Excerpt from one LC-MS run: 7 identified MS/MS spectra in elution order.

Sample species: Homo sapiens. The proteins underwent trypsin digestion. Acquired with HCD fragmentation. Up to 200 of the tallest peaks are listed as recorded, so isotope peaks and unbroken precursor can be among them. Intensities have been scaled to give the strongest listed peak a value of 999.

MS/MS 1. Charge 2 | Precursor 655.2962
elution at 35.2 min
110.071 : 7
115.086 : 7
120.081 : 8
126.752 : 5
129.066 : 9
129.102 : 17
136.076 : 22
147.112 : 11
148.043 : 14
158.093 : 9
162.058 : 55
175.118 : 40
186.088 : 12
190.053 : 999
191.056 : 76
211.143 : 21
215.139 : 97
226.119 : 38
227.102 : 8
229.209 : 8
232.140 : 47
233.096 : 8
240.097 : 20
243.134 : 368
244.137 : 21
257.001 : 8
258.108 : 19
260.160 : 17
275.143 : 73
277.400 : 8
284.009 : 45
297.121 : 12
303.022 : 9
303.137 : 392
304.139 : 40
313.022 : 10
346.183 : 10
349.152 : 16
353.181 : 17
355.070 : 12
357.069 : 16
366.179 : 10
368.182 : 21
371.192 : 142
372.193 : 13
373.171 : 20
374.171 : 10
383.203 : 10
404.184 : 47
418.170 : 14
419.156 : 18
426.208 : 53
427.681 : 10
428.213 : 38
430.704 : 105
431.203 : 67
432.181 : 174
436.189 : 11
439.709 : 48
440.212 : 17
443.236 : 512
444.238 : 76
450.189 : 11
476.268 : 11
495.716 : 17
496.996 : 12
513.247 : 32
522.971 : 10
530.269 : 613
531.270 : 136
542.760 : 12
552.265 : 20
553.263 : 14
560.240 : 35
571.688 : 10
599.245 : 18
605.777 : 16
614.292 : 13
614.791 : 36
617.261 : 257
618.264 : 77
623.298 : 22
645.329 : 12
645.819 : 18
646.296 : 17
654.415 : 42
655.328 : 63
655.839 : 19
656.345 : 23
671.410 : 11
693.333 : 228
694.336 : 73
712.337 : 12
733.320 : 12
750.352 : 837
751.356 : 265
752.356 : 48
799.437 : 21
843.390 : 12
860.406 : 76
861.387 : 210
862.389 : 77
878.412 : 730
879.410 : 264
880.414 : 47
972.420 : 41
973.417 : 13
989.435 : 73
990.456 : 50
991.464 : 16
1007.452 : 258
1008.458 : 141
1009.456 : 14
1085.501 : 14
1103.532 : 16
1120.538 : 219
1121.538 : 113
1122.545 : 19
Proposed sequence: [+42.0106]-M[+15.9949]LEQGYSPNGR
Confidence: secure, 99%
Species: Homo sapiens
Marked peaks: y1 at 175.118 | y2 at 232.140 | y3 at 346.183 | y4 at 443.236 | y5 at 530.269 | y6 at 693.333 | y7 at 750.352 | y8 at 878.412 | y8 2+ at 439.709 | y9 at 1007.452 | y10 at 1120.538 | b1 at 190.053 | b2 at 303.137 | b3 at 432.181 | b4 at 560.240 | b5 at 617.261 | y1-NH3 at 158.093 | y4-NH3 at 426.208 | y7-NH3 at 733.320 | y8-H2O at 860.406 | y8-NH3 at 861.387 | y8-H2O 2+ at 430.704 | y9-H2O at 989.435 | y9-NH3 2+ at 495.716 | y10-NH3 2+ at 552.265 | b3-CH4SO at 368.182 | b5-CH4SO at 553.263 | b5-H2O at 599.245 | a1 at 162.058 | a2 at 275.143 | a3 at 404.184 | parent-CH4SO 2+ at 623.298 | parent-H2O 2+ at 646.296 | internal QG at 186.088 | internal LE-CO at 215.139 | internal EQ-H2O at 240.097 | internal LE at 243.134 | internal EQ at 258.108 | internal QGY at 349.152 | internal LEQ-H2O at 353.181 | internal LEQ at 371.192 | internal LEQG at 428.213 | imm(Y) at 136.076 | b1 iso1 at 191.056 | internal LE iso1 at 244.137 | b2 iso1 at 304.139 | internal LEQ iso1 at 372.193 | y8-H2O 2+ iso1 at 431.203 | y8 2+ iso1 at 440.212 | y4 iso1 at 444.238 | y5 iso1 at 531.270 | b5 iso1 at 618.264 | y6 iso1 at 694.336 | y7 iso1 at 751.356 | y7 iso2 at 752.356 | y8-NH3 iso1 at 862.389 | y8 iso1 at 879.410 | y8 iso2 at 880.414 | y9 iso1 at 1008.458 | y9 iso2 at 1009.456 | y10 iso1 at 1121.538 | y10 iso2 at 1122.545

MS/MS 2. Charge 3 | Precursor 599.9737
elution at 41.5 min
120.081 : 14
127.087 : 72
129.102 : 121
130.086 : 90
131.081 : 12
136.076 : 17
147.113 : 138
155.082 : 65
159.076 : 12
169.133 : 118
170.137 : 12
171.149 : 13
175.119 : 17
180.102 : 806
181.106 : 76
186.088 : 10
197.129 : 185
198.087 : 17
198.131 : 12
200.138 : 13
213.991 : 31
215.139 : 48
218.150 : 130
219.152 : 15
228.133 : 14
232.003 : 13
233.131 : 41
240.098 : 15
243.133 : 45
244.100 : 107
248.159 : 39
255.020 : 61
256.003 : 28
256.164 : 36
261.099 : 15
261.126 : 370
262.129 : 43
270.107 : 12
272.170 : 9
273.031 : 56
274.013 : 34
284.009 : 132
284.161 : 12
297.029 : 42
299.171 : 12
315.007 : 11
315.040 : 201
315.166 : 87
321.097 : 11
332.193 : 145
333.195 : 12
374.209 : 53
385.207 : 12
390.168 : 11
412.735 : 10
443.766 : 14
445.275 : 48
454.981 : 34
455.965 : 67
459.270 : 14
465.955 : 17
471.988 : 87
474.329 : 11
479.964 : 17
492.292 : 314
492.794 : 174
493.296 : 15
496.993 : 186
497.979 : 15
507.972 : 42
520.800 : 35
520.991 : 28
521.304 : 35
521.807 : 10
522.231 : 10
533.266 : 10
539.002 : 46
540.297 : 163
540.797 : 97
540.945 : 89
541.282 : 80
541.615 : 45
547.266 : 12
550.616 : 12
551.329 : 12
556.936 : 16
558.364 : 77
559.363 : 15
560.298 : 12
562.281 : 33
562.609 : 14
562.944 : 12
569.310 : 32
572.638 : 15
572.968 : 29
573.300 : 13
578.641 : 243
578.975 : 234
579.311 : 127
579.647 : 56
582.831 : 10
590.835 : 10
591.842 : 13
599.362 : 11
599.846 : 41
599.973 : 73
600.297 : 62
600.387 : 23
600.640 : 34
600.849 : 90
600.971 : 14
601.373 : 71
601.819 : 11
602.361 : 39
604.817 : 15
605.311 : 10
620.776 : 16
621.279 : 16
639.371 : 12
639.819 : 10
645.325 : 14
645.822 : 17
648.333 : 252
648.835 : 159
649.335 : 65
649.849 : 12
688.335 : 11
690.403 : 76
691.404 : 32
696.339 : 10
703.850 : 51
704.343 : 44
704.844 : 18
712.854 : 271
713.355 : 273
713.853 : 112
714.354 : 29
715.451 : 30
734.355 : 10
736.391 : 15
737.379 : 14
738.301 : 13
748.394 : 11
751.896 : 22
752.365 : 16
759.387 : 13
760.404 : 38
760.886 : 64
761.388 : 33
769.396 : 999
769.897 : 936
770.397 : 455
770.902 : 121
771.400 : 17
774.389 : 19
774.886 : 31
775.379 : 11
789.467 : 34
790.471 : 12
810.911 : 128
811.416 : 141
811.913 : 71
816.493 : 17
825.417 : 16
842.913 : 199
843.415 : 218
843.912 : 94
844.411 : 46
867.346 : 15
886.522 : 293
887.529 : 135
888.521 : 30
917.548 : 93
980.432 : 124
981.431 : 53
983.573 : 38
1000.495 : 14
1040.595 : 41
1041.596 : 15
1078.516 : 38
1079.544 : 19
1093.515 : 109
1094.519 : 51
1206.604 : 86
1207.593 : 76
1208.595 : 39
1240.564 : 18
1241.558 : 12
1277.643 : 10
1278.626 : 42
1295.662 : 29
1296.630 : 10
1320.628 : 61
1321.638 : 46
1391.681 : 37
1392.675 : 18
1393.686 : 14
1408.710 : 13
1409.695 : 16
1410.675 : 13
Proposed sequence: LM[+15.9949]LESEYRSDIINAK
Confidence: secure, 99%
Species: Homo sapiens
Marked peaks: y1 at 147.113 | y2 at 218.150 | y3 at 332.193 | y4 at 445.275 | y5 at 558.364 | y9 2+ at 540.297 | y10 2+ at 604.817 | y11 at 1295.662 | y11 2+ at 648.333 | y12 2+ at 712.854 | y13 2+ at 769.396 | y14 2+ at 842.913 | y14 3+ at 562.281 | b2 at 261.126 | b3 at 374.209 | b10 2+ at 620.776 | y1-H2O at 129.102 | y1-NH3 at 130.086 | y2-H2O at 200.138 | y3-NH3 at 315.166 | y11-H2O at 1277.643 | y11-NH3 at 1278.626 | y11-NH3 2+ at 639.819 | y12-H2O 2+ at 703.850 | y12-NH3 2+ at 704.343 | y13-NH3 2+ at 760.886 | y14-CH4SO 2+ at 810.911 | b2-CH4SO at 197.129 | a2 at 233.131 | parent-CH4SO 3+ at 578.641 | parent 3+ at 599.973 | internal INA at 299.171 | internal M[+15.9949]LE at 390.168 | internal YRSD at 522.231 | imm(Y) at 136.076 | b2-CH4SO iso1 at 198.131 | y2 iso1 at 219.152 | b2 iso1 at 262.129 | y3 iso1 at 333.195 | y9 2+ iso1 at 540.797 | y5 iso1 at 559.363 | parent-CH4SO 3+ iso1 at 578.975 | parent-CH4SO 3+ iso2 at 579.311 | parent-CH4SO 3+ iso3 at 579.647 | b10 2+ iso1 at 621.279 | y11 2+ iso1 at 648.835 | y11 2+ iso2 at 649.335 | y12-NH3 2+ iso1 at 704.844 | y12 2+ iso1 at 713.355 | y12 2+ iso2 at 713.853 | y12 2+ iso3 at 714.354 | y13-NH3 2+ iso1 at 761.388 | y13 2+ iso1 at 769.897 | y13 2+ iso2 at 770.397 | y13 2+ iso3 at 770.902 | y14-CH4SO 2+ iso1 at 811.416 | y14-CH4SO 2+ iso2 at 811.913 | y14 2+ iso1 at 843.415 | y14 2+ iso2 at 843.912 | y14 2+ iso3 at 844.411

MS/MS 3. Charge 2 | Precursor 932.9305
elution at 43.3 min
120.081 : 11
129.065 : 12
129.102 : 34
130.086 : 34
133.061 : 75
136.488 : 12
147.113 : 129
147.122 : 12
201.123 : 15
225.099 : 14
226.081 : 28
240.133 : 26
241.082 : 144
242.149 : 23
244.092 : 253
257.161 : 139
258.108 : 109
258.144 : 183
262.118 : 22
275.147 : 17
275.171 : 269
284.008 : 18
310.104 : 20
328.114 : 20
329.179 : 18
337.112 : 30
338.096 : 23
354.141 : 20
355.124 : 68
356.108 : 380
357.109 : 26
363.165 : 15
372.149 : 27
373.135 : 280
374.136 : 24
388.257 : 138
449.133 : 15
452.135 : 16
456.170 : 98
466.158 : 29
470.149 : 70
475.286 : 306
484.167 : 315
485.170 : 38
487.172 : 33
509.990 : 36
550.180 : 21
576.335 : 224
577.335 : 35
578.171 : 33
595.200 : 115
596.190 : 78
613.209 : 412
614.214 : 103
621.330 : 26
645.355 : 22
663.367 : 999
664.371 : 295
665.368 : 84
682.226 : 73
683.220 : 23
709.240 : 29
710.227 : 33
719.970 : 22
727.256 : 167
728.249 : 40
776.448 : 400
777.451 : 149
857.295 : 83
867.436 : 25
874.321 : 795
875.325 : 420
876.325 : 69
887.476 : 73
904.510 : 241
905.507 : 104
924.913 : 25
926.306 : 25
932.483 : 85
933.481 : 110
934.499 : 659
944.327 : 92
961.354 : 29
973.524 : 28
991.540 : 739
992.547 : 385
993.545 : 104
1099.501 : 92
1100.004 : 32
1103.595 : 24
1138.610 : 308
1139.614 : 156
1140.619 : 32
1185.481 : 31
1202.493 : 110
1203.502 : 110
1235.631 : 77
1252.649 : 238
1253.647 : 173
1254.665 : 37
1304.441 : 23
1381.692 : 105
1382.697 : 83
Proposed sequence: [-17.0265]-QEDQENFSQISTSIQK
Confidence: secure, 99%
Species: Homo sapiens
Marked peaks: y1 at 147.113 | y2 at 275.171 | y3 at 388.257 | y4 at 475.286 | y5 at 576.335 | y6 at 663.367 | y7 at 776.448 | y8 at 904.510 | y9 at 991.540 | y10 at 1138.610 | y11 at 1252.649 | y12 at 1381.692 | b2 at 241.082 | b3 at 356.108 | b4 at 484.167 | b5 at 613.209 | b6 at 727.256 | b7 at 874.321 | b8 at 961.354 | b10 at 1202.493 | y1-H2O at 129.102 | y1-NH3 at 130.086 | y2-H2O at 257.161 | y2-NH3 at 258.144 | y6-H2O at 645.355 | y8-NH3 at 887.476 | y9-H2O at 973.524 | y11-NH3 at 1235.631 | b3-H2O at 338.096 | b4-H2O at 466.158 | b5-H2O at 595.200 | b6-H2O at 709.240 | b6-NH3 at 710.227 | b7-NH3 at 857.295 | b8-NH3 at 944.327 | a3 at 328.114 | a4 at 456.170 | internal IS at 201.123 | internal QI at 242.149 | internal DQ at 244.092 | internal QE at 258.108 | internal NF at 262.118 | internal SQI at 329.179 | internal QEN-H2O at 354.141 | internal EDQ-H2O at 355.124 | internal FSQ at 363.165 | internal QEN at 372.149 | internal EDQ at 373.135 | imm(F) at 120.081 | b3 iso1 at 357.109 | internal EDQ iso1 at 374.136 | b4 iso1 at 485.170 | y5 iso1 at 577.335 | b5 iso1 at 614.214 | y6 iso1 at 664.371 | y7 iso1 at 777.451 | b7 iso1 at 875.325 | b7 iso2 at 876.325 | y8 iso1 at 905.507 | y9 iso1 at 992.547 | y9 iso2 at 993.545 | y10 iso1 at 1139.614 | y10 iso2 at 1140.619 | b10 iso1 at 1203.502 | y11 iso1 at 1253.647 | y12 iso1 at 1382.697

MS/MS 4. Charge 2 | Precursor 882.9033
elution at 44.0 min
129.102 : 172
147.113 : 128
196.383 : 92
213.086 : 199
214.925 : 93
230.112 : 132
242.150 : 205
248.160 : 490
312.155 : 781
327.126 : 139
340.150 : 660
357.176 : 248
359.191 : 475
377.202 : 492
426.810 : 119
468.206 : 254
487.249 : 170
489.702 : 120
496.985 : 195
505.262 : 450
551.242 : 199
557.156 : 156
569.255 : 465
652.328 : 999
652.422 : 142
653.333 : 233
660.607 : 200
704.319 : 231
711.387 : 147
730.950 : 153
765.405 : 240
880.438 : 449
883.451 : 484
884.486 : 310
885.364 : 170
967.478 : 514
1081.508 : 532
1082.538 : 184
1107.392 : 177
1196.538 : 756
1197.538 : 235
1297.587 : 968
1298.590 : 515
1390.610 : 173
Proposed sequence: [-17.0265]-QDIQTDNSDIFQETK
Confidence: secure, 99%
Species: Homo sapiens
Marked peaks: y1 at 147.113 | y2 at 248.160 | y3 at 377.202 | y4 at 505.262 | y5 at 652.328 | y6 at 765.405 | y7 at 880.438 | y8 at 967.478 | y9 at 1081.508 | y10 at 1196.538 | y11 at 1297.587 | b3 at 340.150 | b4 at 468.206 | b5 at 569.255 | b8 at 885.364 | y1-H2O at 129.102 | y3-H2O at 359.191 | y4-H2O at 487.249 | y12-H2O 2+ at 704.319 | b5-H2O at 551.242 | a3 at 312.155 | internal QT at 230.112 | internal IQ at 242.150 | internal DIQ at 357.176 | y5 iso1 at 653.333 | y10 iso1 at 1197.538 | y11 iso1 at 1298.590

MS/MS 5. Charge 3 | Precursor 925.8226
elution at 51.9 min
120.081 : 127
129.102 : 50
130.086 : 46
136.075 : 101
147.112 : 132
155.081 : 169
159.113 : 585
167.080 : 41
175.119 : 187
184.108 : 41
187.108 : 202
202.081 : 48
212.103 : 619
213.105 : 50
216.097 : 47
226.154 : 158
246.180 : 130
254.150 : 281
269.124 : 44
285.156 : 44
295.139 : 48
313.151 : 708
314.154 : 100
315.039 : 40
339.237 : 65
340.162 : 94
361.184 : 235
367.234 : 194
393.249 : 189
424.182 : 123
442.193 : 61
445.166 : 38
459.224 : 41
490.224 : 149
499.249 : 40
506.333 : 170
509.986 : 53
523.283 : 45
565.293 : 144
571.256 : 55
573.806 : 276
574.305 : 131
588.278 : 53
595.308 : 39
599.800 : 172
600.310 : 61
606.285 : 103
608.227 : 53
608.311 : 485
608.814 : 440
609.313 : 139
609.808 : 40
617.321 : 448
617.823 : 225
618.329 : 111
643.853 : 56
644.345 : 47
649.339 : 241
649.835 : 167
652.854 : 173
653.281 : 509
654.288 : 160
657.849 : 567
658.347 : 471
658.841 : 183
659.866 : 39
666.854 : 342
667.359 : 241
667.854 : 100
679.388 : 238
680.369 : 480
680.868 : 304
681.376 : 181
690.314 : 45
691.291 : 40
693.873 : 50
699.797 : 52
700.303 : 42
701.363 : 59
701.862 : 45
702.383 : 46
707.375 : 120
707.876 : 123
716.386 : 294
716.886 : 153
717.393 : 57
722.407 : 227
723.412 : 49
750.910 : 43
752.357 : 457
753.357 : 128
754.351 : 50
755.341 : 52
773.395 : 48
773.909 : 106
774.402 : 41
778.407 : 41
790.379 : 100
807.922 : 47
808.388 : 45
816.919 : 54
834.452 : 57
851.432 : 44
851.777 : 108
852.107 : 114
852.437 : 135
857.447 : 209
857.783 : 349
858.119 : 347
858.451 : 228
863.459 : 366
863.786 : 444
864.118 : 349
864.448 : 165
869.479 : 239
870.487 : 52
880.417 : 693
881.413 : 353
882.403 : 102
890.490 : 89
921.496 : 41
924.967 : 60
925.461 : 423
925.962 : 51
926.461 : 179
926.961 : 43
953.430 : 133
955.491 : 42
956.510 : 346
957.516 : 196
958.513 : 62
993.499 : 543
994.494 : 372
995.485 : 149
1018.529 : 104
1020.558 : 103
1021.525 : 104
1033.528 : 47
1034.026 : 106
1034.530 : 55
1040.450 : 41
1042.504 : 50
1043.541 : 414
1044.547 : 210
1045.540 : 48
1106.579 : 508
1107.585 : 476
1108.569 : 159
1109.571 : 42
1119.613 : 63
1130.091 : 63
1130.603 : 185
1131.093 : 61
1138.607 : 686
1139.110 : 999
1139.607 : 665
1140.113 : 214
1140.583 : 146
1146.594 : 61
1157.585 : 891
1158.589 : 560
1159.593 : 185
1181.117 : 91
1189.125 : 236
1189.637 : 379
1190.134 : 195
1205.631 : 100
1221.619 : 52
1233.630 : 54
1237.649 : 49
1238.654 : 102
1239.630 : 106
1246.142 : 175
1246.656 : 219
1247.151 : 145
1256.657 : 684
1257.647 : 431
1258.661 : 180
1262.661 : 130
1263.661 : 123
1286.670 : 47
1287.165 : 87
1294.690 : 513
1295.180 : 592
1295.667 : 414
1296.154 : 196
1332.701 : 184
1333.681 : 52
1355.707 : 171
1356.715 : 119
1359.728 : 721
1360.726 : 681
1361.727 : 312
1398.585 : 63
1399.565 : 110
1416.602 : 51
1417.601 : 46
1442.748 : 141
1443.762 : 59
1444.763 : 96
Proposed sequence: SVPNTPLRPNQQSVVNSSFSELFVK via the M+1 peak
Confidence: probable, 90%
Species: Homo sapiens
Marked peaks: y1 at 147.112 | y2 at 246.180 | y3 at 393.249 | y4 at 506.333 | y6 at 722.407 | y7 at 869.479 | y8 at 956.510 | y9 at 1043.541 | y10 at 1157.585 | y11 at 1256.657 | y12 at 1355.707 | y13 at 1442.748 | y17 2+ at 955.491 | y18 2+ at 1033.528 | y20 2+ at 1138.607 | y21 2+ at 1189.125 | y22 2+ at 1246.142 | y23 2+ at 1294.690 | y23 3+ at 863.459 | b2 at 187.108 | b5 at 499.249 | b12 at 1332.701 | b12 2+ at 666.854 | y1-H2O at 129.102 | y1-NH3 at 130.086 | y11-H2O at 1238.654 | y11-NH3 at 1239.630 | y20-NH3 2+ at 1130.091 | y22-NH3 2+ at 1237.649 | b12-H2O 2+ at 657.849 | b13-H2O 2+ at 701.363 | b14-H2O 2+ at 750.910 | b16-H2O 2+ at 857.447 | a2 at 159.113 | internal PNT-H2O at 295.139 | internal PNT at 313.151 | internal PNQ at 340.162 | internal PNTPLR at 679.388 | imm(F) at 120.081 | internal PNT iso1 at 314.154 | b12-H2O 2+ iso1 at 658.347 | b12 2+ iso1 at 667.359 | b13-H2O 2+ iso1 at 701.862 | y6 iso1 at 723.412 | y23 3+ iso1 at 863.786 | y23 3+ iso2 at 864.118 | y23 3+ iso3 at 864.448 | y7 iso1 at 870.487 | y8 iso1 at 957.516 | y8 iso2 at 958.513 | y18 2+ iso1 at 1034.026 | y18 2+ iso2 at 1034.530 | y9 iso1 at 1044.547 | y20 2+ iso1 at 1139.110 | y20 2+ iso2 at 1139.607 | y20 2+ iso3 at 1140.113 | y10 iso1 at 1158.589 | y10 iso2 at 1159.593 | y21 2+ iso1 at 1189.637 | y21 2+ iso2 at 1190.134 | y12 iso1 at 1356.715 | y13 iso1 at 1443.762 | y13 iso2 at 1444.763

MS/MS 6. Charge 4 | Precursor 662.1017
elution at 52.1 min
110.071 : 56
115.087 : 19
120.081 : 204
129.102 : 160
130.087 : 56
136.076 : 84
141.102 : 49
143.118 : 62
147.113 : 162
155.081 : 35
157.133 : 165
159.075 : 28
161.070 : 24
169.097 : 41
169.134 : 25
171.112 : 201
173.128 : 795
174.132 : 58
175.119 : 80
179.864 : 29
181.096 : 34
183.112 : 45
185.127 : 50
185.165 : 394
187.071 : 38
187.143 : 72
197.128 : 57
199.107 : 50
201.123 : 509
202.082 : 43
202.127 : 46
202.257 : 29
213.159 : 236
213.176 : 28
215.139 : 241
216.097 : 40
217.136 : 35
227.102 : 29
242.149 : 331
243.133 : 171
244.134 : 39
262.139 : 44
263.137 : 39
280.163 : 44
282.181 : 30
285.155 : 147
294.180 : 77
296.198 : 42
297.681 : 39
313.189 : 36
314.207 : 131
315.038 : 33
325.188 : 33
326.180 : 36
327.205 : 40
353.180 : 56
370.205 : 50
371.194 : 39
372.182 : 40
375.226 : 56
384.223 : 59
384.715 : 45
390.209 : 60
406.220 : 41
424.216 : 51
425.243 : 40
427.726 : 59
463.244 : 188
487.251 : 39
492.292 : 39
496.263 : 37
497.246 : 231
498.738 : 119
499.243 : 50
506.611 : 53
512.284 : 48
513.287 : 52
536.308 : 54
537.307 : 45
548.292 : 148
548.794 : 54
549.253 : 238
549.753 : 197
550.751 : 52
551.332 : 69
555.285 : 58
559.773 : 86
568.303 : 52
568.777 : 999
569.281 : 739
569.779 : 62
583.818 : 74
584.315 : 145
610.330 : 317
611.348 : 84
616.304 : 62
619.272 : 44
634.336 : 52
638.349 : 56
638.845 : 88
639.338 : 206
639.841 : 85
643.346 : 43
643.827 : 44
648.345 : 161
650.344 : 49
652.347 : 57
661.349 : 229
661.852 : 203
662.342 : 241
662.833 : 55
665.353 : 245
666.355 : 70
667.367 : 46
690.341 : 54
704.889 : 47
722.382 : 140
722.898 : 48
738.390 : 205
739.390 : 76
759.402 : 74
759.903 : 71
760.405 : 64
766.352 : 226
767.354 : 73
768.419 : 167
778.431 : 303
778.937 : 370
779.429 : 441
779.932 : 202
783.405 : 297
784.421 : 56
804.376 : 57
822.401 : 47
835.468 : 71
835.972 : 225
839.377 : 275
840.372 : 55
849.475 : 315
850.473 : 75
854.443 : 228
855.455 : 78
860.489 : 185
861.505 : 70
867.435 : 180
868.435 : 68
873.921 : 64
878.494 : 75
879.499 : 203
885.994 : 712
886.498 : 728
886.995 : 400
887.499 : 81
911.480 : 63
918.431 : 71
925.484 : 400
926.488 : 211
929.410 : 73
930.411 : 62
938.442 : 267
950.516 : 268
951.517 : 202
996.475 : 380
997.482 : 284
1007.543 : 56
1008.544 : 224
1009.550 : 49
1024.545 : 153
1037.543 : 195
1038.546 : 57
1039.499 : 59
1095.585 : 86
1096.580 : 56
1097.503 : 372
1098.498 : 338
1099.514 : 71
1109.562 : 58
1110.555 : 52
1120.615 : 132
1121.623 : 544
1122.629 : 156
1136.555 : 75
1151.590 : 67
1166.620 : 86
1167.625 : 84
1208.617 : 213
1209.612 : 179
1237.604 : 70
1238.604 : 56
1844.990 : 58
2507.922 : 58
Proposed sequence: RNPELQEELQIQAAVAAGDVHTVR via the M+1 peak
Confidence: probable, 90%
Species: Homo sapiens
Marked peaks: y1 at 175.119 | y4 at 512.284 | y7 at 783.405 | y8 at 854.443 | y8 2+ at 427.726 | y9 at 925.484 | y9 2+ at 463.244 | y10 at 1024.545 | y11 at 1095.585 | y11 2+ at 548.292 | y12 at 1166.620 | y12 2+ at 583.818 | y15 2+ at 768.419 | b4 at 497.246 | b5 at 610.330 | b6 at 738.390 | b7 at 867.435 | b8 at 996.475 | b8 2+ at 498.738 | b9 at 1109.562 | b9 2+ at 555.285 | b10 at 1237.604 | y10-NH3 at 1007.543 | y13-H2O 2+ at 638.845 | y13-NH3 2+ at 639.338 | y15-H2O 2+ at 759.402 | parent 4+ at 661.852 | internal AAV at 242.149 | internal IQA at 313.189 | internal ELQ-H2O at 353.180 | internal QIQ at 370.205 | internal ELQ at 371.194 | internal IQAA at 384.223 | imm(H) at 110.071 | b8 2+ iso1 at 499.243 | y4 iso1 at 513.287 | y11 2+ iso1 at 548.794 | y12 2+ iso1 at 584.315 | y13-NH3 2+ iso1 at 639.841 | b6 iso1 at 739.390 | y15-H2O 2+ iso1 at 759.903 | y15-H2O 2+ iso2 at 760.405 | b7 iso1 at 868.435 | y9 iso1 at 926.488 | b8 iso1 at 997.482 | y10-NH3 iso1 at 1008.544 | y10-NH3 iso2 at 1009.550 | y11 iso1 at 1096.580 | y12 iso1 at 1167.625 | b10 iso1 at 1238.604

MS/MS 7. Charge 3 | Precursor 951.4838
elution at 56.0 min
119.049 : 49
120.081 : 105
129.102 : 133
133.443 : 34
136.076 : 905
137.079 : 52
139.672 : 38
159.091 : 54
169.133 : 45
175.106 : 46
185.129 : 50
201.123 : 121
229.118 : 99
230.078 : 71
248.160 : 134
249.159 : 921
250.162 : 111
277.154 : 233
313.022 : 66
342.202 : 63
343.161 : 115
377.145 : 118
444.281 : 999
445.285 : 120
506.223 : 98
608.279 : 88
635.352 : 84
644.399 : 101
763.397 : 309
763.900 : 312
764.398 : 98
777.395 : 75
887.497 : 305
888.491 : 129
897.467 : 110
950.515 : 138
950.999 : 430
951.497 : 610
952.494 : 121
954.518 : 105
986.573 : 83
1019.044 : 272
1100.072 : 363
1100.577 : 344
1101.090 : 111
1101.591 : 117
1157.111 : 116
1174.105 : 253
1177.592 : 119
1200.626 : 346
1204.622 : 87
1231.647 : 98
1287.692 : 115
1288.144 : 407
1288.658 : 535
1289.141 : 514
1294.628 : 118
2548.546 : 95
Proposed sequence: YLNDFYELELQHGSGVVGWSIPVTK via the M+1 peak
Confidence: probable, 90%
Species: Homo sapiens
Marked peaks: y2 at 248.160 | y4 at 444.281 | y6 at 644.399 | y8 at 887.497 | y9 at 986.573 | y20 2+ at 1100.072 | y23 2+ at 1288.144 | b2 at 277.154 | b4 at 506.223 | y1-H2O at 129.102 | a2 at 249.159 | internal SI at 201.123 | internal ND at 230.078 | internal LND at 343.161 | internal NDF at 377.145 | imm(F) at 120.081 | imm(Y) at 136.076 | imm(W) at 159.091 | imm(Y) iso1 at 137.079 | a2 iso1 at 250.162 | y4 iso1 at 445.285 | y20 2+ iso1 at 1100.577